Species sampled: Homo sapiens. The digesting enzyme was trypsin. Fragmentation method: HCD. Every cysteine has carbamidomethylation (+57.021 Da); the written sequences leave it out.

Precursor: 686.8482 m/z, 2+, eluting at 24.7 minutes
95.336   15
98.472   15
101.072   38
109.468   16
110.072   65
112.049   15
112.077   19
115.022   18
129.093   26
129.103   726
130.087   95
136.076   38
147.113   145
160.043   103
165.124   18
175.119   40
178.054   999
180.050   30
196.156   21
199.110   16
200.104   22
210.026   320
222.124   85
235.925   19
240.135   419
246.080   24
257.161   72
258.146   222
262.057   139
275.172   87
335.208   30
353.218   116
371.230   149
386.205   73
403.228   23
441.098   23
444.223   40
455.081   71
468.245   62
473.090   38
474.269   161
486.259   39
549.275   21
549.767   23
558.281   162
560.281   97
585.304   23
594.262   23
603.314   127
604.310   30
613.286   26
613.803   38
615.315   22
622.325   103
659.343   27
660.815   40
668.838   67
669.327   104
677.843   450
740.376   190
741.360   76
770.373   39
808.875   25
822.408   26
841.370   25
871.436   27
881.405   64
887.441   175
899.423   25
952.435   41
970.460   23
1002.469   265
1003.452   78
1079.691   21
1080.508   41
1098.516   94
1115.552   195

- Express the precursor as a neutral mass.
  By the relation M = (m/z − 1.00728) × 2, M is 1371.682 Da.

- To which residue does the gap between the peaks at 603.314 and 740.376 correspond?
  Delta = 137.062; match: histidine (H) (residue mass 137.059).

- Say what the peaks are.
  147.113 y1+ +K; 275.172 y2+ +Q; 403.228 y3+ +Q; 474.269 y4+ +A; 603.314 y5+ +E; 740.376 y6+ +H; 887.441 y7+ +F; 444.223 y7++; 1002.469 y8+ +D; 1115.552 y9+ +L; 558.281 y9++; 622.325 y10++ +K; 258.146 b2+ +EK; 371.230 b3+ +L; 486.259 b4+ +D; 770.373 b6+ +FH; 899.423 b7+ +E; 970.460 b8+ +A; 1098.516 b9+ +Q; 549.767 b9++; 613.803 b10++ +Q; 129.103 y1-H2O+; 130.087 y1-NH3+; 257.161 y2-H2O+; 386.205 y3-NH3+; 585.304 y5-H2O+; 549.275 y9-H2O++; 240.135 b2-H2O+; 353.218 b3-H2O+; 468.245 b4-H2O+; 615.315 b5-H2O+; 881.405 b7-H2O+; 1080.508 b9-H2O+; 871.436 a7+; 677.843 precursor-H2O++; 200.104 internal AQ; 101.072 imm Q; 110.072 imm H

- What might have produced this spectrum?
  * EKLDFHEAQQK (99%)

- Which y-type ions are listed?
  y1, y2, y3, y4, y5, y6, y7, y8, y9 and y10.